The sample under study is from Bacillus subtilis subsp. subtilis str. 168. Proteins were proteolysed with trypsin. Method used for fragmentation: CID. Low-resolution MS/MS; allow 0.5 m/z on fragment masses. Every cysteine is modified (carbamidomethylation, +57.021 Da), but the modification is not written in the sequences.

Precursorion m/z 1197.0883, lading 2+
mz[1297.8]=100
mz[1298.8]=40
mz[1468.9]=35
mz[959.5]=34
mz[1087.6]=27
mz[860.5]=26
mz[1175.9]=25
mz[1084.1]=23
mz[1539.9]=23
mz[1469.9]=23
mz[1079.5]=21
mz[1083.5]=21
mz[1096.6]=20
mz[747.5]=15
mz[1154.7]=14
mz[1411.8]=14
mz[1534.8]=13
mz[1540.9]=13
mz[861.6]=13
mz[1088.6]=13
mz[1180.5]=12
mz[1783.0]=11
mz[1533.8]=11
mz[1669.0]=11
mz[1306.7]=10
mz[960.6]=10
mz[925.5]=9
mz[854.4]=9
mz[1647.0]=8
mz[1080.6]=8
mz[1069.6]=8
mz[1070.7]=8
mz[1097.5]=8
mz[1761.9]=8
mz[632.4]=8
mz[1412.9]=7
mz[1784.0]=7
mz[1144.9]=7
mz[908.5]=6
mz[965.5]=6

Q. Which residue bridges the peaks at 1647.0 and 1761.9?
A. The difference is 114.9, which corresponds to aspartate (D), residue mass 115.0.

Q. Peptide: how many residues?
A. 22 residues long.

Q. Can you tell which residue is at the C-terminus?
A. Lysine (K).

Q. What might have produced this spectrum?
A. VQYGYNEAGNPIQVIDDAEGLK
Confidence: 99%
Not ruled out: -

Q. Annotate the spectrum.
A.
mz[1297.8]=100 y12
mz[1298.8]=40 y12+i
mz[1468.9]=35 y14
mz[959.5]=34 y9
mz[1087.6]=27 y10
mz[860.5]=26 y8
mz[1175.9]=25 n/a
mz[1084.1]=23 n/a
mz[1539.9]=23 y15
mz[1469.9]=23 y14+i
mz[1079.5]=21 b10-NH3
mz[1083.5]=21 y20(2+)
mz[1096.6]=20 b10
mz[747.5]=15 y7
mz[1154.7]=14 n/a
mz[1411.8]=14 y13
mz[1534.8]=13 n/a
mz[1540.9]=13 y15+i
mz[861.6]=13 y8+i
mz[1088.6]=13 y10+i
mz[1180.5]=12 n/a
mz[1783.0]=11 y17
mz[1533.8]=11 b14
mz[1669.0]=11 y16
mz[1306.7]=10 b12
mz[960.6]=10 y9+i
mz[925.5]=9 b8
mz[854.4]=9 b7
mz[1647.0]=8 b15
mz[1080.6]=8 b10-NH3+i
mz[1069.6]=8 y10-H2O
mz[1070.7]=8 n/a
mz[1097.5]=8 b10+i
mz[1761.9]=8 b16
mz[632.4]=8 y6
mz[1412.9]=7 y13+i
mz[1784.0]=7 y17+i
mz[1144.9]=7 n/a
mz[908.5]=6 b8-NH3
mz[965.5]=6 b9-NH3

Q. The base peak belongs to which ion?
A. The peak at m/z 1297.8 is y12: the last 12 residues (PIQVIDDAEGLK), charge 1+.